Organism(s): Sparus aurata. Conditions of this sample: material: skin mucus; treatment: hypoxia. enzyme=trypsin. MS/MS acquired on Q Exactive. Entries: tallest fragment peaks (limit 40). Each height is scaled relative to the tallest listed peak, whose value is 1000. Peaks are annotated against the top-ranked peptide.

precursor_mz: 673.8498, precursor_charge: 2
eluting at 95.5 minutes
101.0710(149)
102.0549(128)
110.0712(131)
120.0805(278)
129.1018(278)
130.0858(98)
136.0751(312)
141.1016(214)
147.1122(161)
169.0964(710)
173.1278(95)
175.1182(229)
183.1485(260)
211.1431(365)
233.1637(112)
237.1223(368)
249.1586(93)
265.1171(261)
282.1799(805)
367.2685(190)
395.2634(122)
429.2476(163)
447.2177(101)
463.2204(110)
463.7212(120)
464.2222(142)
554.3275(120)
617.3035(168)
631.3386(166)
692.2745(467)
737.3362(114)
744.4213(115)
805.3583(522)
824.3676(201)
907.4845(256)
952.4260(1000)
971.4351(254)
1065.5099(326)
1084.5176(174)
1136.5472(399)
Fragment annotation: 175.1182 = y1+ +R, 692.2745 = y5+, 805.3583 = y6+ +I, 952.4260 = y7+ +F, 1065.5099 = y8+ +I, 1136.5472 = y9+ +A, 617.3035 = y10++ +P, 211.1431 = b2+ +LP, 282.1799 = b3+ +A, 395.2634 = b4+ +I, 183.1485 = a2+, 367.2685 = a4+, 141.1016 = internal PA-CO, 169.0964 = internal PA, 429.2476 = internal PAIF, 102.0549 = imm E, 120.0805 = imm F
ID: LPAIFIC(+57.02)ENNR
Est. probability: 99%
Formula: C59H95N17O17S
Intensity explained: 62%
Bonds covered: 7 of 10
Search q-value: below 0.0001
Protein: Pyruvate dehydrogenase E1 component subunit alpha (pdha1a, A0A671TQF2)
Organism: Sparus aurata
Precursor neutral mass: 1345.685 Da
Order taken from the database: C7-N10
Apparently also in the isolation window: TYLFSGPNYMR [z=2] - 265.1171 = b2+, 737.3362 = y6+, 824.3676 = y7+, 971.4351 = y8+, 1084.5176 = y9+